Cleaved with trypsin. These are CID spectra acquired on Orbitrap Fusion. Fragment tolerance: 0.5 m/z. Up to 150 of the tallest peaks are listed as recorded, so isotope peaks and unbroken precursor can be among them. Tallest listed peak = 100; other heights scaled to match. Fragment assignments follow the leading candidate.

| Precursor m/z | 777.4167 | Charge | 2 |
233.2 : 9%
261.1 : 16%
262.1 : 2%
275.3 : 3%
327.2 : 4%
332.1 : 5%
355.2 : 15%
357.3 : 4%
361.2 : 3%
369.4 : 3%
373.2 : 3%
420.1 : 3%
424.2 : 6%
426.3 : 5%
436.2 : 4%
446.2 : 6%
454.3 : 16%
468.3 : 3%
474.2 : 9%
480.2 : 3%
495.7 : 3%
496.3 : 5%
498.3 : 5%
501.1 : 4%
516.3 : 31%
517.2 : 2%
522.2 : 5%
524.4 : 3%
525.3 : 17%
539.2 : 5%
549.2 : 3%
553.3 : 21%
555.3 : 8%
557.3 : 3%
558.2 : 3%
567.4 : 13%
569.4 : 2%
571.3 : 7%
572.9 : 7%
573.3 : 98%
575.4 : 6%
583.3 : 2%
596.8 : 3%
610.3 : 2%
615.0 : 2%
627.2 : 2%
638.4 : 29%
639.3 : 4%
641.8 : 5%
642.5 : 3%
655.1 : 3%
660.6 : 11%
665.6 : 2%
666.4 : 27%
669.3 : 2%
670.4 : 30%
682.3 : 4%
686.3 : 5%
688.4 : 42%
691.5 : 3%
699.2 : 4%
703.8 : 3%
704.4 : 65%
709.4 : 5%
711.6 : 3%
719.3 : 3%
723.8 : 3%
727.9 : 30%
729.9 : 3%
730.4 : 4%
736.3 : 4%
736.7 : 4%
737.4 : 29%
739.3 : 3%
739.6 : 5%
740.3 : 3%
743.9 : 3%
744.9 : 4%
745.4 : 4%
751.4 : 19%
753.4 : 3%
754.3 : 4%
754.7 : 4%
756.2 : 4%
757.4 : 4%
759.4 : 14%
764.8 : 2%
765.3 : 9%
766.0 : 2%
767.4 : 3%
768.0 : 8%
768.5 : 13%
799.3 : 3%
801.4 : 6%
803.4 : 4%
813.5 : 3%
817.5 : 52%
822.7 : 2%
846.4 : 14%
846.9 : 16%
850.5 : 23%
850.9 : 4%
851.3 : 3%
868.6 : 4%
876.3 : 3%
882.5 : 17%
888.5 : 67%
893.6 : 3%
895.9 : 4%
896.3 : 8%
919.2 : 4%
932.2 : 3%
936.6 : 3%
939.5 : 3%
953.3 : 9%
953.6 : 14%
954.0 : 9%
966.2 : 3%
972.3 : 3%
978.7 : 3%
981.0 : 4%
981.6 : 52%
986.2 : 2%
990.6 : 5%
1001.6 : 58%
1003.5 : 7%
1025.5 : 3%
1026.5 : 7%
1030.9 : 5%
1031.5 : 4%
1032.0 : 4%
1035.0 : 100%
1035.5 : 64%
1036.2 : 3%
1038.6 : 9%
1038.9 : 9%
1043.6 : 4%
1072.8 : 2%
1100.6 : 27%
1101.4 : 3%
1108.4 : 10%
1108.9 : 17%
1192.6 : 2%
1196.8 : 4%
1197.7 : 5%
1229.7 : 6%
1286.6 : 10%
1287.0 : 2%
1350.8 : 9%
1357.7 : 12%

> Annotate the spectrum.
{"275.3": "y3 +AGK", "516.3": "y6 +PSG", "573.3": "y7 +G", "704.4": "y8 +M", "817.5": "y9 +L", "888.5": "y10 +A", "1001.6": "y11 +L", "1100.6": "y12 +V", "1229.7": "y13 +E", "1286.6": "y14 +G", "1357.7": "y15 +A", "727.9": "y16++ +P", "454.3": "b5", "553.3": "b6 +V", "666.4": "b7 +L", "737.4": "b8 +A", "850.5": "b9 +L", "981.6": "b10 +M", "1038.6": "b11 +G", "1350.8": "b15", "498.3": "y6-H2O", "555.3": "y7-H2O", "686.3": "y8-H2O", "670.4": "y15-H2O++", "436.2": "b5-H2O", "426.3": "a5", "525.3": "a6", "638.4": "a7", "768.5": "parent-H2O++", "517.2": "y6 iso1"}

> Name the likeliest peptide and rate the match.
VPAGEVLALMGPSGAGK
Posterior probability: 99%

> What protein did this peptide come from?
ABC transporter domain-containing protein (AB1Y20_013293, A0AB34IN09), residues 672 to 688.

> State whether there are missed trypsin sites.
No missed cleavages.